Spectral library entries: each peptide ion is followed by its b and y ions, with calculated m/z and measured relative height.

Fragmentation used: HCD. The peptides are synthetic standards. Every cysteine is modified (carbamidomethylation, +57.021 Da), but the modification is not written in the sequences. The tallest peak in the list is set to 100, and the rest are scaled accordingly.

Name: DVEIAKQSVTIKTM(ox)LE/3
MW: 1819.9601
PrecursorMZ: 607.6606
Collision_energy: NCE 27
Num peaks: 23
148.060 100 y1+
215.103 43 b2+
261.145 14 y2+
344.145 26 b3+
392.714 4 b7++
436.230 7 b8++
457.229 8 b4+
509.228 5 y4+
528.266 5 b5+
536.288 6 b10++
637.323 28 y5+
647.358 12 y11++
682.876 23 y12++
707.401 4 b13++
739.418 33 y13++
750.407 18 y6+
780.919 17 b14++
784.420 10 b7+
803.940 71 y14++
837.461 8 b15++
851.454 64 y7+
871.452 19 b8+
970.520 11 b9+

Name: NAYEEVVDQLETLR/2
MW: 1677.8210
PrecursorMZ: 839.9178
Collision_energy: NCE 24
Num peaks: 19
175.119 17 y1+
186.087 21 b2+
288.203 13 y2+
349.151 61 b3+
389.251 29 y3+
478.193 21 b4+
518.293 22 y4+
607.236 26 b5+
631.377 26 y5+
706.304 42 b6+
747.378 29 y12++
759.436 25 y6+
805.373 12 b7+
874.463 99 y7+
973.531 100 y8+
1072.600 73 y9+
1201.642 65 y10+
1330.685 64 y11+
1493.748 21 y12+

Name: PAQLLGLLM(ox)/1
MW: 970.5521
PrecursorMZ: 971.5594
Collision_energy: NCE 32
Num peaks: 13
166.053 11 y1+
169.097 5 b2+
279.137 25 y2+
297.156 100 b3+
392.221 5 y3+
410.240 81 b4+
449.243 7 y4+
523.324 26 b5+
562.327 13 y5+
580.345 54 b6+
675.411 9 y6+
693.429 41 b7+
806.513 15 b8+

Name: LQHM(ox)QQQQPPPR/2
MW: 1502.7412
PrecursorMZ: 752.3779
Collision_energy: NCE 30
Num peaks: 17
242.150 4 b2+
272.172 3 y2+
369.224 16 y3+
379.209 20 b3+
466.277 87 y4+
526.244 4 b4+
594.336 10 y5+
631.807 100 y10++
695.836 3 y11++
722.394 12 y6+
782.361 3 b6+
850.453 9 y7+
910.420 7 b7+
978.512 21 y8+
1038.479 32 b8+
1125.547 16 y9+
1262.606 12 y10+

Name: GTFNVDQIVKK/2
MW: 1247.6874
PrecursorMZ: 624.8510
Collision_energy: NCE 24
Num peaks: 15
147.113 43 y1+
275.208 28 y2+
374.276 14 y3+
420.188 13 b4+
472.282 23 y8++
519.256 41 b5+
545.816 100 y9++
615.419 26 y5+
634.283 14 b6+
730.446 84 y6+
829.514 35 y7+
875.426 18 b8+
943.557 54 y8+
974.494 16 b9+
1090.625 16 y9+

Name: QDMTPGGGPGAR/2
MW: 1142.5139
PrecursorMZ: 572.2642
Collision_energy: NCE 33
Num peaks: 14
175.119 3 y1+
244.093 15 b2+
334.677 25 y8++
375.133 10 b3+
385.201 3 y9++
400.230 2 y4+
457.252 3 y5+
476.181 4 b4+
514.273 4 y6+
571.295 11 y7+
668.347 100 y8+
769.395 13 y9+
900.436 11 y10+
1015.463 3 y11+

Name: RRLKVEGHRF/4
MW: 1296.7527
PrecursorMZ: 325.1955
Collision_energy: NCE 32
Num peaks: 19
157.108 25 b2++
166.086 9 y1+
213.650 9 b3++
230.127 84 y3++
258.638 32 y4++
277.698 69 b4++
322.187 100 y2+
326.198 5 b8+++
327.232 8 b5++
391.753 17 b6++
420.264 15 b7++
426.294 16 b3+
436.741 5 y7++
459.246 69 y3+
488.794 10 b8++
516.268 79 y4+
554.389 5 b4+
645.310 33 y5+
744.379 9 y6+

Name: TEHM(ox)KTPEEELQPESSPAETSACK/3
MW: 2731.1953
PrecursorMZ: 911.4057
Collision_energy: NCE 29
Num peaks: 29
231.098 4 b2+
307.143 5 y2+
368.156 8 b3+
378.181 3 y3+
432.200 3 y8++
465.213 5 y4+
515.192 6 b4+
550.240 5 b9++
566.260 11 y5+
614.761 22 b10++
632.280 34 y12++
643.287 4 b5+
671.303 22 b11++
695.303 7 y6+
696.309 4 y13++
735.332 23 b12++
744.334 10 b6+
848.380 2 b14++
863.393 37 y8+
935.412 2 b16++
950.425 12 y9+
970.430 4 b8+
1037.457 26 y10+
1099.472 4 b9+
1166.499 9 y11+
1228.515 7 b10+
1263.552 100 y12+
1341.599 7 b11+
1469.658 11 b12+

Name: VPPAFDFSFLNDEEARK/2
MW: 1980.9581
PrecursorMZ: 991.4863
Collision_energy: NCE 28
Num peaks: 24
197.128 22 b2+
294.181 2 b3+
365.218 5 b4+
374.251 4 y3+
503.294 2 y4+
512.287 6 b5+
627.314 6 b6+
632.336 7 y5+
747.363 2 y6+
774.382 4 b7+
809.381 2 y13++
861.414 9 b8+
893.426 18 y15++
918.434 1 b16++
941.952 100 y16++
974.490 5 y8+
1008.483 2 b9+
1121.567 6 b10+
1208.591 7 y10+
1355.659 7 y11+
1470.686 4 y12+
1617.754 3 y13+
1688.792 1 y14+
1785.844 9 y15+

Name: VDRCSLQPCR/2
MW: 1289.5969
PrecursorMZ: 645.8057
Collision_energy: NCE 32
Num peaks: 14
175.119 24 y1+
215.103 2 b2+
371.204 10 b3+
432.202 27 y3+
531.234 2 b4+
538.758 100 y8++
560.261 7 y4+
596.271 3 y9++
673.345 8 y5+
731.350 8 b6+
760.377 12 y6+
859.409 40 b7+
920.408 18 y7+
1116.492 8 b9+

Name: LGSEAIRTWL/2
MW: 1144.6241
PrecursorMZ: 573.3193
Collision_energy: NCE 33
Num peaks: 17
132.102 10 y1+
171.113 27 b2+
258.145 10 b3+
318.181 3 y2+
387.187 2 b4+
419.229 3 y3+
458.225 3 b5+
507.772 5 b9++
575.330 30 y4+
688.414 46 y5+
727.410 9 b7+
759.451 83 y6+
828.457 11 b8+
888.494 30 y7+
975.526 43 y8+
1014.537 18 b9+
1032.547 100 y9+

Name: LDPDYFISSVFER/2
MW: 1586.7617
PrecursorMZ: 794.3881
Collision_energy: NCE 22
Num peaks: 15
229.118 3 b2+
451.230 3 y3+
550.298 1 y4+
604.261 7 b5+
637.330 4 y5+
680.333 100 y11++
724.362 13 y6+
737.846 4 y12++
751.330 6 b6+
837.446 9 y7+
864.414 5 b7+
984.515 10 y8+
1147.578 3 y9+
1262.605 1 y10+
1359.658 3 y11+

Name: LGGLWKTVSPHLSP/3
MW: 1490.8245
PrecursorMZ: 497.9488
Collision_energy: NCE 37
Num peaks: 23
116.071 100 y1+
171.113 38 b2+
203.103 55 y2+
228.134 41 b3+
316.187 5 y3+
341.218 8 b4+
428.258 2 b8++
453.246 12 y4+
471.774 2 b9++
520.300 4 b10++
527.298 8 b5+
550.298 16 y5+
588.830 17 b11++
632.856 9 y11++
637.330 9 y6+
655.393 4 b6+
736.399 3 y7+
756.440 9 b7+
837.446 8 y8+
942.541 9 b9+
965.541 6 y9+
1039.594 2 b10+
1176.652 3 b11+

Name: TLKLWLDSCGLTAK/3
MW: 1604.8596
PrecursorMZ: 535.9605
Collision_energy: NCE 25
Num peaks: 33
147.113 9 y1+
215.139 43 b2+
218.150 10 y2+
319.198 23 y3+
321.702 14 b5++
325.171 17 y6++
343.234 5 b3+
368.687 29 y7++
378.244 16 b6++
426.200 12 y8++
432.282 9 y4+
435.758 32 b7++
456.318 14 b4+
479.274 11 b8++
482.742 9 y9++
489.303 86 y5+
559.289 2 b9++
575.782 4 y10++
587.800 1 b10++
632.324 3 y11++
642.397 59 b5+
649.334 57 y6+
696.371 100 y12++
736.366 81 y7+
752.913 15 y13++
755.481 20 b6+
851.393 97 y8+
870.508 14 b7+
957.540 5 b8+
964.477 9 y9+
1150.556 3 y10+
1174.593 2 b10+
1263.640 2 y11+